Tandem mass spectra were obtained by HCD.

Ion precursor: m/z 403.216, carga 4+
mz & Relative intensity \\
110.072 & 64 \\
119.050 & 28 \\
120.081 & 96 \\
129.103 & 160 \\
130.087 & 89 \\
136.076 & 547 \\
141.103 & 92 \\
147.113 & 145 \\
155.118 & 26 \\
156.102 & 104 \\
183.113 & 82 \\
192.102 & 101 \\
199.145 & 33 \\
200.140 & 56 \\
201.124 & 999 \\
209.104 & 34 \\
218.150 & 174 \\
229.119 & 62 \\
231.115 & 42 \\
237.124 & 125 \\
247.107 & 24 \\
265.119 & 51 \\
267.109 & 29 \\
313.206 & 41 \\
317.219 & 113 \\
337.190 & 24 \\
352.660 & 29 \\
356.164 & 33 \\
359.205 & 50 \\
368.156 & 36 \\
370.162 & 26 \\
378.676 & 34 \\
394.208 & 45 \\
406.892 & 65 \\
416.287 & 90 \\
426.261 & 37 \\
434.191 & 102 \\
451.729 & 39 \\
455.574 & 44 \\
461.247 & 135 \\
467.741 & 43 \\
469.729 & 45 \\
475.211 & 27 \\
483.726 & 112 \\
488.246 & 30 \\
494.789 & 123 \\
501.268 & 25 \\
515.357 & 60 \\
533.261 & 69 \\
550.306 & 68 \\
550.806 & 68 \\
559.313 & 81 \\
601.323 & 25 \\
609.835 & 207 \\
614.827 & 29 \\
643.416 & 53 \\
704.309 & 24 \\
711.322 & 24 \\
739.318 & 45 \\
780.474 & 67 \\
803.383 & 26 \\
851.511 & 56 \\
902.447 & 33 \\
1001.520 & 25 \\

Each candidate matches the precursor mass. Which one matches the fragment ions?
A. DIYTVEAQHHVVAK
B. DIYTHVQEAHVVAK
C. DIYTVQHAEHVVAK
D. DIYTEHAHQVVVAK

Choice D (DIYTEHAHQVVVAK). b and y ions that find a matching peak: 9 for A, 9 for B, 9 for C and 15 for D.

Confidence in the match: 99%
Fragment matches:
immonium H	110.07
y1-H2O	129.10
y1-NH3	130.09
immonium Y	136.08
y1	147.11
internal VV	199.15
y2-H2O	200.14
a2	201.12
internal HA	209.10
y2	218.15
b2	229.12
internal YT-CO	237.12
internal YT-H2O	247.11
internal YT	265.12
internal EH	267.11
y3	317.22
internal TEH	368.16
y11^3	406.89
y4	416.29
y8^2	426.26
y12^3	461.25
y9^2	494.79
y5	515.36
y10-H2O^2	550.31
y10-H2O^2 13C	550.81
y10^2	559.31
y11-NH3^2	601.32
y11^2	609.84
y6	643.42
y7	780.47
y8	851.51